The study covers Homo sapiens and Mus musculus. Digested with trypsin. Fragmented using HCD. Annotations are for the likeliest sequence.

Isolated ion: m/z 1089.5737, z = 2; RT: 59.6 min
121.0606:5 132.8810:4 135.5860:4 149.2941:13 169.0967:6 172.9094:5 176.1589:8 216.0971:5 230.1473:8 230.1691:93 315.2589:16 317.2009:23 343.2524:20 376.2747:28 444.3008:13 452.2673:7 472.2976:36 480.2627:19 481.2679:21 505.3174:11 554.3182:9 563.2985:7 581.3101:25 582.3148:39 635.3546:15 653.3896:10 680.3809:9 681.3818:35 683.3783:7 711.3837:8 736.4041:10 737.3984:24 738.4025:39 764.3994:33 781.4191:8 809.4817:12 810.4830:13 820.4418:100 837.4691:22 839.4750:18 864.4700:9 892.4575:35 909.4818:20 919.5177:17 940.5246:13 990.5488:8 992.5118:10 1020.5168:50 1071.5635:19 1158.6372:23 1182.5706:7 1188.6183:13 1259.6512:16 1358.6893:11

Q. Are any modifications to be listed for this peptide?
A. Yes - a TMT 6/10/11-plex tag on the N-terminus and a TMT 6/10/11-plex tag on K15.

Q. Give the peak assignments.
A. int PA (169.0967), intact tag (230.1691), a1+ (315.2589), b1+ (343.2524), y1+ (376.2747), a2+ (444.3008), b2+ (472.2976), y2+ (505.3174), b3+ (635.3546), a4+ (736.4041), b4+ (764.3994), y5+ (820.4418), a5+ (864.4700), b5+ (892.4575), y6+ (919.5177), y7+ (990.5488), b6+ (1020.5168), y9+ (1158.6372), b8+ (1188.6183), b9+ (1259.6512)

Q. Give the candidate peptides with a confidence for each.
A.
1. (+229.16)-IEYEQQPAAVPSMEK(+229.16)	0.99

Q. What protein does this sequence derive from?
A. SH3 and multiple ankyrin repeat domains protein 1 (Shank1, D3YZU1, Mus musculus), residues 804 to 818.